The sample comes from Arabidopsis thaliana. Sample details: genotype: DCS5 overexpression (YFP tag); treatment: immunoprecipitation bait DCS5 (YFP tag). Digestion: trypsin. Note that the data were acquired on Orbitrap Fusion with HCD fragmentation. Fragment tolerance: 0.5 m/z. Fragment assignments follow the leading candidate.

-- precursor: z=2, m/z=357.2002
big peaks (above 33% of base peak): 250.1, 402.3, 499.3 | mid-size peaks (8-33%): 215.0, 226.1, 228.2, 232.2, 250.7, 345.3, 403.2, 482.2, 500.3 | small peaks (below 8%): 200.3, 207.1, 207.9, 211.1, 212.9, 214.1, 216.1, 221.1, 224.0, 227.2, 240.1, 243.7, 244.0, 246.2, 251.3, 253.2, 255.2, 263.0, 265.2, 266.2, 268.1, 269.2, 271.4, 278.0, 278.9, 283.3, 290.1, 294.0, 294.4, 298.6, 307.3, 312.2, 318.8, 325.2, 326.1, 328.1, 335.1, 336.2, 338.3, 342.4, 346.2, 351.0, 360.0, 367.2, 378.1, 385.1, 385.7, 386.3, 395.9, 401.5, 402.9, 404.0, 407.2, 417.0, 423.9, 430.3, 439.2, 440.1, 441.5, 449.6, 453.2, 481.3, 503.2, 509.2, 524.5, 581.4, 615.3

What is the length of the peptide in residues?
7 residues in total.

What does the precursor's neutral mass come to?
Taking the proton mass 1.00728 off the m/z and then multiplying by 2 gives 712.386 Da.

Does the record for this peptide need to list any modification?
No.

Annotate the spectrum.
- y2 +GR, 232.2
- y3 +I, 345.3
- y4 +G, 402.3
- y5 +P, 499.3
- y5++, 250.1
- b2 +VD, 215.0
- b3 +P, 312.2
- b5 +GI, 482.2
- y5 isotope, 500.3

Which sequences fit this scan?
VDPGIGR
Probability correct: 99%
Other contenders: none

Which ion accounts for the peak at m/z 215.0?
Peak at m/z 215.0, assigned b2: the first 2 residues (VD), charge 1+.

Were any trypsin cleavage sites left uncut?
No missed sites.

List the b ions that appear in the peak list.
b2, b3 and b5.